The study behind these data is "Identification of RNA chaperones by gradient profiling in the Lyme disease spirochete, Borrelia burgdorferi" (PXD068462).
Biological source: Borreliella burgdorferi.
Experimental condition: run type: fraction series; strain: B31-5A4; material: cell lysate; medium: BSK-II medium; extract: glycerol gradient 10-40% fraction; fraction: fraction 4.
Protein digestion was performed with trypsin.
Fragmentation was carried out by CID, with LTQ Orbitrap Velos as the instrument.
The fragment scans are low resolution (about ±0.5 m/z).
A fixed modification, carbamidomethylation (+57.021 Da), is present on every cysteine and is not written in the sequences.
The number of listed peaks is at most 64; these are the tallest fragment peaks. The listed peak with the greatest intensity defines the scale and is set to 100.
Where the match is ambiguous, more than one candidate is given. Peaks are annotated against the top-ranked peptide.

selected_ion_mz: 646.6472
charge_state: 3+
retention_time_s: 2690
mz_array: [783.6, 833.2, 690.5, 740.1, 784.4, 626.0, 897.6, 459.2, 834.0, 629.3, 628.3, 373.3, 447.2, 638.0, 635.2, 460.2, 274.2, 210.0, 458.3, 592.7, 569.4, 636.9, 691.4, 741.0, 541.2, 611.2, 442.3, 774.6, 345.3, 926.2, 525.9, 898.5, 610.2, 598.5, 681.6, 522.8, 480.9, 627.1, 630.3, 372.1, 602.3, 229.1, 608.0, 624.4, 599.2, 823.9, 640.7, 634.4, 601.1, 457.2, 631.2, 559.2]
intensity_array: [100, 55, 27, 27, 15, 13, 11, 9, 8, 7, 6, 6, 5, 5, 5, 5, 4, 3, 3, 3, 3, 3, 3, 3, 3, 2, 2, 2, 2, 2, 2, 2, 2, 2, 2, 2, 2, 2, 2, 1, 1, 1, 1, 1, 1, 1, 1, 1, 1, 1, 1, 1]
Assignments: 447.2 y4+, 569.4 y11++, 626.0 y12++ +L, 690.5 y13++ +E, 740.1 y14++ +V, 783.6 y15++ +S, 833.2 y16++ +V, 897.6 y17++ +E, 926.2 y18++ +G, 274.2 b3+ +SGE, 373.3 b4+ +V, 458.3 b9++, 442.3 b5-H2O+, 541.2 b6-H2O+
Rank 1: SGEVSVELNDTDSSAATKK (high)
PTMs: none
Precursor mass error: -1.4 ppm
Bond coverage: 10 of 18
From protein: Outer surface protein A (ospA, P0CL66)
Position in protein: 194-212
Organism: Borreliella burgdorferi
Precursor neutral mass: 1936.920 Da